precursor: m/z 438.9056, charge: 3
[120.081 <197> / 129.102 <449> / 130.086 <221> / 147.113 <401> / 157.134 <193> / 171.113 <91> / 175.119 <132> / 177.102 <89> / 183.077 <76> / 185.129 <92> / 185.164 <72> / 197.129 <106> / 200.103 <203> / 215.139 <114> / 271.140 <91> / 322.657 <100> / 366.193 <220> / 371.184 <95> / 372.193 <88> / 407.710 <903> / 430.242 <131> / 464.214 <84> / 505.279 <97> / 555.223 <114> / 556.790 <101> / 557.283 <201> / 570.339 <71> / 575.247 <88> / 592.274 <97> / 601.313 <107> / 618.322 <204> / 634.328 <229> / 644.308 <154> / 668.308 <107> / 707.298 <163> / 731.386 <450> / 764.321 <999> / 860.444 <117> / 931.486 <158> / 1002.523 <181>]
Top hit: IAQAAELADREK, 0.98
Chemical formula: C55H95N17O20
Explained intensity: 32%
Bonds covered: 7 of 11
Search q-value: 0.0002
Precursor neutral mass: 1313.695 Da
Ion assignments: {"129.102": "y1-H2O", "147.113": "y1", "130.086": "y1-NH3", "618.322": "y5", "557.283": "y10-NH3++", "157.134": "a2", "1002.523": "y9", "931.486": "y8", "860.444": "y7", "601.313": "y11++", "556.790": "y10-H2O++", "185.129": "b2", "271.140": "internal-AQA"}

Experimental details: Conditions of this sample: strain: H9c2. The digesting enzyme was trypsin. Precursor fragmentation: HCD.